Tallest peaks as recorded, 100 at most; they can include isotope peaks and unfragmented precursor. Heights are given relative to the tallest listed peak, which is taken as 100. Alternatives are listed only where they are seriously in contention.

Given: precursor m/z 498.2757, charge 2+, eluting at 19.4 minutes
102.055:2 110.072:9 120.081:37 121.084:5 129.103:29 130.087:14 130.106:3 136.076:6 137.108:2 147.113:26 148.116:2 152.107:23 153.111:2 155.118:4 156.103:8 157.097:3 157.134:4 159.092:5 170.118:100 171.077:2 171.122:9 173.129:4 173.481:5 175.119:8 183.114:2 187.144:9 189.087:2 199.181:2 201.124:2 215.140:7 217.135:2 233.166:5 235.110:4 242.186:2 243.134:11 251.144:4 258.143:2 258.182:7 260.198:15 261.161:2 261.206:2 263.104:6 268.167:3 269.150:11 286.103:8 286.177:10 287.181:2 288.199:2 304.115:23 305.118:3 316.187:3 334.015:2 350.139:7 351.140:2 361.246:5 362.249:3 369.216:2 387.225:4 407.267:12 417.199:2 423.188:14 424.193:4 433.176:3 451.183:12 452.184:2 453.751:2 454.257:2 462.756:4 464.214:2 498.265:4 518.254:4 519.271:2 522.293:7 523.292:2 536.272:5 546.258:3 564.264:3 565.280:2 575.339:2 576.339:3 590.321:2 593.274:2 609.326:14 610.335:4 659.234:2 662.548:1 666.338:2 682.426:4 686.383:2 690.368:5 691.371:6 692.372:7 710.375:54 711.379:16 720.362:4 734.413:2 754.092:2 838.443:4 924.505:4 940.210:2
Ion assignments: 710.375 is y6, 120.081 is Imm-F, 129.103 is y1-H2O, 147.113 is y1, 304.115 is int(TSD), 711.379 is y6 iso1, 260.198 is y2, 609.326 is y5, 130.087 is y1-NH3, 451.183 is int(TSDF), 407.267 is y3, 269.150 is b2-NH3, 286.177 is b2, 286.103 is int(TSD-H2O), 522.293 is y4, 350.139 is int(SDF), 258.182 is a2, 121.084 is Imm-F iso1, 462.756 is y7²⁺, 387.225 is b3, 610.335 is y5 iso1, 924.505 is y7, 130.106 is y1-H2O iso1, 305.118 is int(TSD) iso1, 268.167 is b2-H2O, 369.216 is b3-H2O, 452.184 is int(TSDF) iso1, 242.186 is y2-H2O, 523.292 is y4 iso1, 287.181 is b2 iso1, 351.140 is int(SDF) iso1, 453.751 is y7-H2O²⁺, 454.257 is y7-H2O²⁺ iso1, 148.116 is y1 iso1
Leading candidate: AK[+86.0368]TSDFLK
Conf.: 0.90
Runners-up: none found
PTMs: hydroxyisobutyrylation on K2
Bond coverage: 7 of 7
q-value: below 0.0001
Source protein: Actin-related protein 2/3 complex subunit 2 (Arpc2, Q9CVB6)
Residues: 268-275
Stretches of unproven order: none

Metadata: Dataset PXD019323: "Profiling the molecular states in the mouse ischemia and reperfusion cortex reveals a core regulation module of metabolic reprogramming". organism=Mus musculus. Proteins were digested with trypsin. Which instrument and fragmentation? Q Exactive Plus and HCD.